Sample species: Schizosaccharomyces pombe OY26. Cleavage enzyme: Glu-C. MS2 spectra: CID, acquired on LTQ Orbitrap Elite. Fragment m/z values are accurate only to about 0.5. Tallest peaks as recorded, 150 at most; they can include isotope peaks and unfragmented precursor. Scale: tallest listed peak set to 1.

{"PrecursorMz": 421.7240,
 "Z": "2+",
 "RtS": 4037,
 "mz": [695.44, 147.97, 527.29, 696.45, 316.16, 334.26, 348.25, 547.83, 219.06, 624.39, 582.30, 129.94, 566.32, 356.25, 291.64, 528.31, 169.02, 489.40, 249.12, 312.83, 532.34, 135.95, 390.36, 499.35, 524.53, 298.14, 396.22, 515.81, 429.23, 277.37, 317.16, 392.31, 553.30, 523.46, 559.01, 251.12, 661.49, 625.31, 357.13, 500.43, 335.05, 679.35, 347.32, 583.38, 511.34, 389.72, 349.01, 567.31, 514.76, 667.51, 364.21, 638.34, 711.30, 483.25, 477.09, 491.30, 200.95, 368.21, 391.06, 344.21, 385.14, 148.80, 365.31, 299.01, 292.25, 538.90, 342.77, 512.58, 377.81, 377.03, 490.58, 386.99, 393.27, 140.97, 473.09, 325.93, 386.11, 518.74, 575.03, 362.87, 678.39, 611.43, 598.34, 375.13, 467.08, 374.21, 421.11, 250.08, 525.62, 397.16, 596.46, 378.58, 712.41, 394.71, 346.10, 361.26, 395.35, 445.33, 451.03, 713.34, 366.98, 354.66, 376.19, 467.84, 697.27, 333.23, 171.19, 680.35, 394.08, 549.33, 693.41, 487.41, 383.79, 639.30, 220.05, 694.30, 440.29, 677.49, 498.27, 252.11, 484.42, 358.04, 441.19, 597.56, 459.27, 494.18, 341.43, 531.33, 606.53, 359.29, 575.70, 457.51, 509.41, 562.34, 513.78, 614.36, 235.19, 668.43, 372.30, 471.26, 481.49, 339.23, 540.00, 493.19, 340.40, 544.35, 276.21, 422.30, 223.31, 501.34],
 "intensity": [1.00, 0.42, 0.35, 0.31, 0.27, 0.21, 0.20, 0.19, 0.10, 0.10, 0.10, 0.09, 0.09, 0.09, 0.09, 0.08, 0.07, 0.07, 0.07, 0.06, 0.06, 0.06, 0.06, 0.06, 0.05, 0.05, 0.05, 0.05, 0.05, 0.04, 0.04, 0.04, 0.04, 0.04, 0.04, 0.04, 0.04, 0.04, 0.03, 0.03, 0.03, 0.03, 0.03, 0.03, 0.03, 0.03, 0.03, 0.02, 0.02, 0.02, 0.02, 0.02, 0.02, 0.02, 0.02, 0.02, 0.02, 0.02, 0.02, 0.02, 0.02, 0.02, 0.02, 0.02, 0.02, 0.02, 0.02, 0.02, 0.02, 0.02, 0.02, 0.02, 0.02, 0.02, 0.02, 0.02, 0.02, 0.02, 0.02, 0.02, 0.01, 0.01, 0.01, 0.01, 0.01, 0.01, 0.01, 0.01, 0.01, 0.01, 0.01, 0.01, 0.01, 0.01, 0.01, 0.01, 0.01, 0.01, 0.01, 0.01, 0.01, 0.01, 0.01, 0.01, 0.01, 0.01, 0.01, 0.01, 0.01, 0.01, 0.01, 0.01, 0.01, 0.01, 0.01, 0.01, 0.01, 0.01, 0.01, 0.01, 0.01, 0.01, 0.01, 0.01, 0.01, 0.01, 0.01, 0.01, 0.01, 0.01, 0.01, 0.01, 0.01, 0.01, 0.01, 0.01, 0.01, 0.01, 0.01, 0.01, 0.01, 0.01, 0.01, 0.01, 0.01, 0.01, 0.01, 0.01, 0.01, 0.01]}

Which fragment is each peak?
147.97 [y1 +E], 219.06 [y2 +A], 316.16 [y3 +P], 429.23 [y4 +L], 566.32 [y5 +H], 679.35 [y6 +L], 527.29 [b4], 624.39 [b5 +P], 695.44 [b6 +A], 348.25 [b6(2+)], 298.14 [y3-H2O], 396.22 [b3-H2O], 249.12 [a2], 499.35 [a4], 397.16 [b3-H2O M+1], 528.31 [b4 M+1], 567.31 [y5 M+1], 625.31 [b5 M+1], 680.35 [y6 M+1], 696.45 [b6 M+1]

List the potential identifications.
YLHLPAE (prob. 99%)

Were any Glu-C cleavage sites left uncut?
Missed sites: 0.